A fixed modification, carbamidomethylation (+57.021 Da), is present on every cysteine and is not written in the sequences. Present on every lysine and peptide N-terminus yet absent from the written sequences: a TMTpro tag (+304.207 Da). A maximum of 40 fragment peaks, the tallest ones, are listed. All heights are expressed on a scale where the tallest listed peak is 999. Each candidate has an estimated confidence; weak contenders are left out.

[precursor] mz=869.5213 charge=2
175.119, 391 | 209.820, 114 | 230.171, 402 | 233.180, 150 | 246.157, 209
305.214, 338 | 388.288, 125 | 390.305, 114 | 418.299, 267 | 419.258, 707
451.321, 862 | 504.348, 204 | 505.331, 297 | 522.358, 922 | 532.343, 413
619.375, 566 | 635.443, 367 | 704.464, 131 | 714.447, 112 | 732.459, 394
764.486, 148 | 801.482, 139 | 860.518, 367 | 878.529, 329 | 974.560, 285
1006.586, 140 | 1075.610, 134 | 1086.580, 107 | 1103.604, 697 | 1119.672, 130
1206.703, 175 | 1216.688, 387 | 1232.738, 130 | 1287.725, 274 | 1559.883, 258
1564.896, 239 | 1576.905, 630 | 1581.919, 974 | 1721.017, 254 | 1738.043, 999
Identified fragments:
451.321: y1+
522.358: y2+
635.443: y3+
764.486: y4+
878.529: y5+
1006.586: y6+
1119.672: y7+
1206.703: y8+
419.258: b1+
532.343: b2+
619.375: b3+
732.459: b4+
860.518: b5+
974.560: b6+
1103.604: b7+
1216.688: b8+
1287.725: b9+
505.331: y2-NH3+
714.447: b4-H2O+
1086.580: b7-NH3+
504.348: a2+
704.464: a4+
1075.610: a7+
1738.043: p+
305.214: intact tag
Peptide candidates:
1) NLSLQNEIAK	99%
Modifications: only the fixed ones | Chemical formula: C64[13C]14H134N16[15N]4O23 | Theoretical neutral mass: 1737.0282 Da | Precursor mass error: -0.1 ppm | Intensity explained: 68% | Bond coverage: 9 of 9 | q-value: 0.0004 | Species: Homo sapiens | Precursor neutral mass: 1737.028 Da

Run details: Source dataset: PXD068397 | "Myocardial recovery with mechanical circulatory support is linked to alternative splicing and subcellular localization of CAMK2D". The sample was sourced from Homo sapiens. Digestion: trypsin. What were the spectra measured on? Q Exactive HF-X. Charge deconvolution was applied to those fragments whose charge was readable.